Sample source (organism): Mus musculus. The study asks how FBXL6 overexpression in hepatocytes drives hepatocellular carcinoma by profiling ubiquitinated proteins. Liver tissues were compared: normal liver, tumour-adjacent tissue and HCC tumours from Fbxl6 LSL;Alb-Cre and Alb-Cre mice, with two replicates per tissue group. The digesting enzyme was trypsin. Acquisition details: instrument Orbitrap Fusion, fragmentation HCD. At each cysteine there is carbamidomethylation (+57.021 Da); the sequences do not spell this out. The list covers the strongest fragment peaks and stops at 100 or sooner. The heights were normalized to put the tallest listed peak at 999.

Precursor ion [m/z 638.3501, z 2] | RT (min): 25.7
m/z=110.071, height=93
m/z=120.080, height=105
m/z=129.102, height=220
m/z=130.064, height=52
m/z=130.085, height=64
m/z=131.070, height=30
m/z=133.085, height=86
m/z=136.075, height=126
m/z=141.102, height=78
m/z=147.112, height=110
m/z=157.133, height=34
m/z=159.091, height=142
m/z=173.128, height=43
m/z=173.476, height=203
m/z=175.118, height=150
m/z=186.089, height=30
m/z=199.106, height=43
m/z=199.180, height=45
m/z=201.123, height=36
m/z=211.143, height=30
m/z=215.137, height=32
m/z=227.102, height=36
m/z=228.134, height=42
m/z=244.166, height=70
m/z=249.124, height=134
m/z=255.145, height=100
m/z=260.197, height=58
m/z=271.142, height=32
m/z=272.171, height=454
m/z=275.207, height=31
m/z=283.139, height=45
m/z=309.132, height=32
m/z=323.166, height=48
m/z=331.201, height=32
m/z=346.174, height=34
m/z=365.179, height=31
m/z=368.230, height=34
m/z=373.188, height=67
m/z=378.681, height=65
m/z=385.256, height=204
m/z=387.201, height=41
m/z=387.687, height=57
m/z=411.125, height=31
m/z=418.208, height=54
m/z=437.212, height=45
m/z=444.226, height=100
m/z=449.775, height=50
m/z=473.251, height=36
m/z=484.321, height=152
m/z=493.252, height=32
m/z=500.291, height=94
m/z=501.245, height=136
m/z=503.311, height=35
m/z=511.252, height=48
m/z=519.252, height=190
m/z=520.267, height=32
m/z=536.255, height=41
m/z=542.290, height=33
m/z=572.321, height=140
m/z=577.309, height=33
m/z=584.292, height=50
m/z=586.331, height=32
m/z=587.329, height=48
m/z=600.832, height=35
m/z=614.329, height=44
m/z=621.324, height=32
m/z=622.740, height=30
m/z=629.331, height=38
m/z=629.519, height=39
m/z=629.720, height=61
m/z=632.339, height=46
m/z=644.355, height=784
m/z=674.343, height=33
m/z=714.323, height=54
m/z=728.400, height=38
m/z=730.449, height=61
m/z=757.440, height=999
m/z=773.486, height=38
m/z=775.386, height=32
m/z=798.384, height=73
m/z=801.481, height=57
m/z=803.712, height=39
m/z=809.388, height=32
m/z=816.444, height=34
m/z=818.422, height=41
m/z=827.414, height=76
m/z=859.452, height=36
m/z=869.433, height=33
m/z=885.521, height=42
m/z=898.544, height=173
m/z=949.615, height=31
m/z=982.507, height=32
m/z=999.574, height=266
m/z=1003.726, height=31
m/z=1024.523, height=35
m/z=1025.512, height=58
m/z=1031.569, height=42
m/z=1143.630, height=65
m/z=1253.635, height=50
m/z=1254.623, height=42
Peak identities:
175.118,y1 +R
272.171,y2 +P
385.256,y3 +I
484.321,y4 +V
644.355,y5 +C
757.440,y6 +L
999.574,y7 +K(gg)
500.291,y7^2
519.252,b3 +EFK(gg)
632.339,b4 +L
255.145,y2-NH3
368.230,y3-NH3
501.245,b3-H2O
614.329,b4-H2O
387.687,b5-H2O^2
437.212,b6-H2O^2
542.290,b8-H2O^2
249.124,a2
211.143,internal IP
373.188,internal LCV
120.080,immonium F
Likeliest peptide: EFK(gg)LCVIPR (very high)
Modifications: a diglycine remnant of ubiquitin on K3; Theoretical neutral mass: 1274.6805 Da; Mass error: +4.0 ppm; Intensity explained: 49%; Bond coverage: 7 of 8; Taxon: Mus musculus; Neutral mass: 1274.686 Da